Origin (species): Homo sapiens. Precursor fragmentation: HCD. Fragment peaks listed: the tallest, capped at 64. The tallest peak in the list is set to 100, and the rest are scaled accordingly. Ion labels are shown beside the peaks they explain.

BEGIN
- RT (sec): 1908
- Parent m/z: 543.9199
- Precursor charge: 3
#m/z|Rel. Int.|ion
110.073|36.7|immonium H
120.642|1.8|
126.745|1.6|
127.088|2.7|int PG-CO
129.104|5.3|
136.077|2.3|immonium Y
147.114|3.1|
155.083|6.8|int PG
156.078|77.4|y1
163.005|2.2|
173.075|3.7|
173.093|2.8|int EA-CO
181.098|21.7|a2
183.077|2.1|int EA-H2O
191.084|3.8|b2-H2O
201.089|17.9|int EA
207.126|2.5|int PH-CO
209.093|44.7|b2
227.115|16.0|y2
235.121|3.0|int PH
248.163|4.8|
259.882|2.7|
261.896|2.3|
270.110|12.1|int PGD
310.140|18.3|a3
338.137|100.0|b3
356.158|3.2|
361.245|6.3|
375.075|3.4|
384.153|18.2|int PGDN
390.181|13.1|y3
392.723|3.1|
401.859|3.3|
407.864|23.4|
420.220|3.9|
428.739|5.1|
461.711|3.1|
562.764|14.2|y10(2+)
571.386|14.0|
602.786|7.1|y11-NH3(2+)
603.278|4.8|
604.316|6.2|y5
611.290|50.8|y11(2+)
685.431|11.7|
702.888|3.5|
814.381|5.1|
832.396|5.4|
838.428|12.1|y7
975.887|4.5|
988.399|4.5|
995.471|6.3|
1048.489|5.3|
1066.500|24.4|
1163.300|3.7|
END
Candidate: (-17.03)-QPEAPGDNPHTLYAH - 99%
Mods: cyclisation to pyroglutamate on the N-terminus | Molecular formula: C72H100N20O24 | Monoisotopic mass: 1628.7219 Da | Taxon: Homo sapiens | Precursor neutral mass: 1628.738 Da | Order not fixed by the main ion series: Q1-P2, G6-N8, P9-H10, T11-L12